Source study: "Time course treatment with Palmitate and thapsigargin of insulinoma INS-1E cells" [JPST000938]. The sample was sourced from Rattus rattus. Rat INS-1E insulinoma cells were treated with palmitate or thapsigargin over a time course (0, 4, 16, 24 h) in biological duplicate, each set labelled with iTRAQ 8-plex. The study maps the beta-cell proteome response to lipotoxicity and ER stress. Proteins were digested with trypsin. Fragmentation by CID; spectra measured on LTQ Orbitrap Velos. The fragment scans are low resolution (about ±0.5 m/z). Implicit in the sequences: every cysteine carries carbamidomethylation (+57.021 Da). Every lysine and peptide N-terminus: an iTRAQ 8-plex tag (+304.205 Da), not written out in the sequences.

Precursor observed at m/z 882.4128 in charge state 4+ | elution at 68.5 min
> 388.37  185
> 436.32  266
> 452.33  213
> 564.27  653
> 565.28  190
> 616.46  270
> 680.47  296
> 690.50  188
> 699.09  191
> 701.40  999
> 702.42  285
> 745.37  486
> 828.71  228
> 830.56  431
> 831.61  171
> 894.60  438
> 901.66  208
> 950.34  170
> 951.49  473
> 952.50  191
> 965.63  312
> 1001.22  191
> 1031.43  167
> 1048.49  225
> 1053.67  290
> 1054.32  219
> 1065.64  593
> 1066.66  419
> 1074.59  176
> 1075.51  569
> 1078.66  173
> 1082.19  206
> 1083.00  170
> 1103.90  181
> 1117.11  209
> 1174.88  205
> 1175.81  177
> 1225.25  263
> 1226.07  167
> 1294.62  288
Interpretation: M(ox)IDVDALTDKECDW(diox)LNSYHQTCR
How sure: 80%
Close rivals: n/a
Fragment matches:
- y3, 436.32
- y4, 564.27
- y5, 701.40
- y7, 951.49
- y8, 1065.64
- y10 2+, 699.09
- y14 2+, 1117.11
- y14 3+, 745.37
- y15 2+, 1174.88
- y16 2+, 1225.25
- b1, 452.33
- b3, 680.47
- b5, 894.60
- b6, 965.63
- b7, 1078.66
- b9, 1294.62
- b20 3+, 1031.43
- y8-NH3, 1048.49
- y4 M+1, 565.28
- y5 M+1, 702.42
- y7 M+1, 952.50
- y8 M+1, 1066.66